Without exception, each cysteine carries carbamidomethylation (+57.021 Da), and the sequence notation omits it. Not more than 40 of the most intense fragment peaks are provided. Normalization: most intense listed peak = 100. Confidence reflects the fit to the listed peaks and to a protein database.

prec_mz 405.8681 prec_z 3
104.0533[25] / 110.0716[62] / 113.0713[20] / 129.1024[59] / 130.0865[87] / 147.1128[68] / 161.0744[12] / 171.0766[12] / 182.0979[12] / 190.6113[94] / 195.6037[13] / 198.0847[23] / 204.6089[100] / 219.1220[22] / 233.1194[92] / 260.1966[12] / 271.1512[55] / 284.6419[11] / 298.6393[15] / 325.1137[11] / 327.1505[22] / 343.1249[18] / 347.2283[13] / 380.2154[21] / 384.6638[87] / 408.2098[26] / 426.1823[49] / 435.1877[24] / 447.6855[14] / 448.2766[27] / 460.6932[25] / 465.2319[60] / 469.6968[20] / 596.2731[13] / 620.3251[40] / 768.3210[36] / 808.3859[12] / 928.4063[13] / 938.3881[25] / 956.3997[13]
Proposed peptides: {"RNHGMGDTSIK": "99%"}
Mods: none; Molecular formula: C48H82N18O17S; Monoisotopic mass: 1214.5826 Da; Mass error: -0.1 ppm; Share of listed intensity explained: 80%; Source protein: Microprocessor complex subunit DGCR8 (DGCR8, Q8WYQ5); Organism: Homo sapiens; Precursor neutral mass: 1214.582 Da; Stretches of unproven order: R1-N2
Marked peaks: 204.6089 b3 2+, 233.1194 b4 2+, 130.0865 y1-NH3, 384.6638 b7 2+, 147.1128 y1, 110.0716 immonium H, 465.2319 b4, 129.1024 y1-H2O, 271.1512 b2, 426.1823 b8-H2O 2+, 620.3251 y6, 768.3210 b7, 448.2766 y4, 408.2098 b3, 104.0533 immonium M, 938.3881 b9-H2O, 435.1877 b8 2+, 327.1505 b6 2+, 380.2154 a3, 469.6968 b9-H2O 2+, 298.6393 b5 2+, 928.4063 a9, 956.3997 b9, 195.6037 b3-H2O 2+, 596.2731 b5, 347.2283 y3, 808.3859 y8, 260.1966 y2

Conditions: This sample is of Homo sapiens origin. The peptides come from proteins digested with trypsin. Note that fragmentation was by HCD.